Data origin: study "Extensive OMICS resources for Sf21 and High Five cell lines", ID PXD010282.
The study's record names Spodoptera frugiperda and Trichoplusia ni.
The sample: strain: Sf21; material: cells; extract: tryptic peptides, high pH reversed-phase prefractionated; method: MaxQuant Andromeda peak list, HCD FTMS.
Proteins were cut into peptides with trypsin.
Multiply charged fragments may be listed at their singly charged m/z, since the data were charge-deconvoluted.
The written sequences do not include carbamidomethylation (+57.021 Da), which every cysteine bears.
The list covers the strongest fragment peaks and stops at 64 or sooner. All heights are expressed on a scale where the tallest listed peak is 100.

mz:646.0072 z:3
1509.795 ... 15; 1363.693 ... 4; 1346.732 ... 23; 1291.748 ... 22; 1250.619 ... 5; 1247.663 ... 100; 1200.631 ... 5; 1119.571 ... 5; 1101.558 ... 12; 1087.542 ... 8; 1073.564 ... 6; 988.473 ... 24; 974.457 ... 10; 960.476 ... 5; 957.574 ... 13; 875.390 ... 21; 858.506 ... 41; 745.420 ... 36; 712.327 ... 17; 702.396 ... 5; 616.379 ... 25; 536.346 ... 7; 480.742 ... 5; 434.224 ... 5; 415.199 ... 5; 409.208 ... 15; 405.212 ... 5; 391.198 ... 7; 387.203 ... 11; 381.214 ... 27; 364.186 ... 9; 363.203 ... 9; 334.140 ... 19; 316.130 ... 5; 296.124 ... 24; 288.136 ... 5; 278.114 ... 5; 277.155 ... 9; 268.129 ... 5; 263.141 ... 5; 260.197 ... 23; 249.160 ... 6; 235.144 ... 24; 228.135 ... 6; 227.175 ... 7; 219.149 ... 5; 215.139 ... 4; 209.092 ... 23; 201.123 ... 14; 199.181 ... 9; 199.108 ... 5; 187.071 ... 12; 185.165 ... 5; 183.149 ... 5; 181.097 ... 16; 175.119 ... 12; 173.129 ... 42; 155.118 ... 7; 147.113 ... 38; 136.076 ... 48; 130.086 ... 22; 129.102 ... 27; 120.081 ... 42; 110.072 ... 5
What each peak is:
147.113  y1 +K
260.197  y2 +L
536.346  y4 +YL
1247.663  y10
1346.732  y11 +V
1509.795  y12 +Y
129.102  y1-H2O
130.086  y1-NH3
209.092  b2-H2O
296.124  b3-H2O
409.208  b4-H2O
199.108  a2
364.186  SLY internal
712.327  PIDRDD internal
136.076  imm. Y
Possible sequences:
1. EPSLYVPIDRDDYLLK, fairly confident, 90%
Modified residues: none | Molecular formula: C89H138N20O28 | Precursor error: +0.4 ppm | Matched intensity: 40% | Bond coverage: 6 of 15 | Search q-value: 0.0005